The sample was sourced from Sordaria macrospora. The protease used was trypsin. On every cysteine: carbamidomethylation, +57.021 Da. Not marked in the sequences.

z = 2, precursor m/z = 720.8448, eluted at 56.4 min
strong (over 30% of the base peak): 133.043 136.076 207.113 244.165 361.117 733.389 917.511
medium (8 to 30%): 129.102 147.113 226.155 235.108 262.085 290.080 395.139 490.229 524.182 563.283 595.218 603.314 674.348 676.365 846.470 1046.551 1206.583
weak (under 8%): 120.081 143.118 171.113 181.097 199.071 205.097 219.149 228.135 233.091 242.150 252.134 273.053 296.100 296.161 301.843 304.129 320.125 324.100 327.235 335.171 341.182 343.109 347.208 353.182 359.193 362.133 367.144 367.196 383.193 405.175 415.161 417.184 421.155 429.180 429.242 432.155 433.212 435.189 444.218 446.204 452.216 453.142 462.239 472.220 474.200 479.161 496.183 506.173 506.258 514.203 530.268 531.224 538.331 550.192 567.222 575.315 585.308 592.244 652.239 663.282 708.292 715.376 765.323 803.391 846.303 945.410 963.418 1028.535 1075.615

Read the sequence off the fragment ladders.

The precursor ion (m/z 720.8448, charge 2+) has a neutral mass of 1439.675 Da.

In the y series, reading runs from the C-terminus and begins at water plus a proton (19.018):
y1 147.113: +128.095 = K
y2 244.165: +97.052 = P
y3 359.193: +115.028 = D
y4 506.258: +147.065 = F
y5 563.283: +57.025 = G
y6 676.365: +113.082 = L/I
y7 733.389: +57.024 = G
y8 846.470: +113.081 = L/I
y9 917.511: +71.041 = A
y10 1046.551: +129.040 = E
y11 1206.583: +160.032 = C(+57.02)
Delta (MH+ - last y): 234.10 = perhaps A + Y, or F + S, or H + P (order unknown)

Stepping through the b ions from the N-terminus, beginning from a proton (1.007):
b2 235.108: +234.101 = perhaps A + Y, or F + S, or H + P (order unknown)
b3 395.139: +160.031 = C(+57.02)
b4 524.182: +129.043 = E
b5 595.218: +71.036 = A
b7 765.323: +170.105 = perhaps A + V, or G + L/I (order unknown)

Result: [gap 234.101]CEALGLGFDPK, incomplete where a mass is shown. Mass does not tell L from I, so L stands for either.

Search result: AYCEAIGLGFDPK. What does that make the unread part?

Gap 234.101 -> AY (234.100)
Peptide mass: 1439.676 Da (calculated).

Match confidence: 99%
Fragment matches:
* 147.11 = y1
* 244.17 = y2
* 359.19 = y3
* 506.26 = y4
* 563.28 = y5
* 676.37 = y6
* 733.39 = y7
* 367.20 = y7²⁺
* 846.47 = y8
* 917.51 = y9
* 1046.55 = y10
* 1206.58 = y11
* 235.11 = b2
* 395.14 = b3
* 524.18 = b4
* 595.22 = b5
* 765.32 = b7
* 129.10 = y1-H2O
* 226.16 = y2-H2O
* 341.18 = y3-H2O
* 715.38 = y7-H2O
* 1028.54 = y10-H2O
* 506.17 = b4-H2O
* 207.11 = a2
* 367.14 = a3
* 496.18 = a4
* 567.22 = a5
* 143.12 = int IG-CO
* 171.11 = int IG
* 205.10 = int GF
* 228.14 = int GLG
* 242.15 = int AIG
* 262.09 = int CE-CO
* 290.08 = int CE
* 320.13 = int GFD
* 324.10 = int YC
* 343.11 = int CEA-H2O
* 361.12 = int CEA
* 453.14 = int YCE
* 474.20 = int CEAI
* 120.08 = Imm-F
* 133.04 = Imm-C(cam)
* 136.08 = Imm-Y